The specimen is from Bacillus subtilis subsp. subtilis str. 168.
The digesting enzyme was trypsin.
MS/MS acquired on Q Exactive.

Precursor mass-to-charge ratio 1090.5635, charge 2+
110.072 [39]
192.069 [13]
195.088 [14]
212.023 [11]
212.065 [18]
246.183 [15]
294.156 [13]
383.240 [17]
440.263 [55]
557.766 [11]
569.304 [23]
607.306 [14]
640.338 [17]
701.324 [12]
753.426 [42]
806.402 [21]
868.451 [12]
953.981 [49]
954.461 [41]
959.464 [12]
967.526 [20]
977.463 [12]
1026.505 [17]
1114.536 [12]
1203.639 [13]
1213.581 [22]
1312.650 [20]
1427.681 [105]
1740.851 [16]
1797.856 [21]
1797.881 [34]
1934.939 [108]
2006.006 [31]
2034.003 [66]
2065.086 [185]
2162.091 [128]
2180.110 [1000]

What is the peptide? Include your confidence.
DGTGVRDYIHVVDLAEGHVK
Assignment confidence: almost certain

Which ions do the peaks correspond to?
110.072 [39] [immonium H]
192.069 [13] [none]
195.088 [14] [none]
212.023 [11] [none]
212.065 [18] [none]
246.183 [15] [y2]
294.156 [13] [int(GHV)]
383.240 [17] [y3]
440.263 [55] [y4]
557.766 [11] [b10(2+)]
569.304 [23] [y5]
607.306 [14] [b11(2+)]
640.338 [17] [y6]
701.324 [12] [b7]
753.426 [42] [y7]
806.402 [21] [b15(2+)]
868.451 [12] [y8]
953.981 [49] [none]
954.461 [41] [none]
959.464 [12] [b9-18]
967.526 [20] [y9]
977.463 [12] [b9]
1026.505 [17] [none]
1114.536 [12] [b10]
1203.639 [13] [y11]
1213.581 [22] [b11]
1312.650 [20] [b12]
1427.681 [105] [b13]
1740.851 [16] [b16]
1797.856 [21] [none]
1797.881 [34] [b17]
1934.939 [108] [b18]
2006.006 [31] [a19]
2034.003 [66] [b19]
2065.086 [185] [y19]
2162.091 [128] [none]
2180.110 [1000] [parent]

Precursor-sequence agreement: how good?
The calculated value is m/z 1090.5584, and the resulting error is +4.7 ppm.

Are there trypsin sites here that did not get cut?
The peptide has 1, after R6.

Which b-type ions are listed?
b7, b9, b10, b11, b12, b13, b15, b16, b17, b18 and b19.